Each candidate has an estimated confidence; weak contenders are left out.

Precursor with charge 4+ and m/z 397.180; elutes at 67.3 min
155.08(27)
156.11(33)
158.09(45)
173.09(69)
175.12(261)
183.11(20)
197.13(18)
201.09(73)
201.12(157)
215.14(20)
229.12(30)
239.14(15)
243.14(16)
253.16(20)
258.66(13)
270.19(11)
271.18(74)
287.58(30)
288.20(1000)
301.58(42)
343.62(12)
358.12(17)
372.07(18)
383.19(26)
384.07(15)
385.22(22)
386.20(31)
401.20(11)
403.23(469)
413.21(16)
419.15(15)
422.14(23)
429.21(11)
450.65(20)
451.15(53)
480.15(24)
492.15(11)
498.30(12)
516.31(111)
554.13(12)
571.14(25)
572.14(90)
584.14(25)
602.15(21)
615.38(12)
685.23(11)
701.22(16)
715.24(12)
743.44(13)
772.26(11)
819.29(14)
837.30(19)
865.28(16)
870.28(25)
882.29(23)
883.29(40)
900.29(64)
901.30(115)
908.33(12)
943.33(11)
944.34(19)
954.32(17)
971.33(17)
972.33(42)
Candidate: AEISM(+15.99)LEGAVLDIR and an iron(III) ion in place of three protons (+52.911 Da), position not fixed by the fragments
Match probability: 0.90
Protein: Glutathione S-transferase class-mu 26 kDa isozyme (P08515); Position in protein: 90-103; Organism: Schistosoma japonicum; Observed mass: 1584.691 Da
Peak annotations: y1-NH3 158.09; a2 173.09; y1 175.12; int. IS-H2O 183.11; b2 201.09; int. IS 201.12; int. LD 229.12; y4^2 258.66; y2-H2O 270.19; y2-NH3 271.18; y2 288.20; b4-H2O 383.19; y3-H2O 385.22; y3-NH3 386.20; b4 401.20; y3 403.23; y4-H2O 498.30; y4 516.31; y5 615.38; y7 743.44; b8-H2O 882.29; b8 900.29; a9 943.33; b9 971.33

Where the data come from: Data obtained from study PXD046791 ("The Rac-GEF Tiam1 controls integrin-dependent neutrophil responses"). Sample source (organism): Mus musculus. Conditions of this sample: material: neutrophils; treatment: fMLP; bait GST-Rac1-G15A; extract: GST-Rac1-G15A pull-down, high-pH reversed-phase fractions. Enzymatic digestion was performed using trypsin. Tandem mass spectra were obtained on Orbitrap Fusion Lumos by means of HCD fragmentation.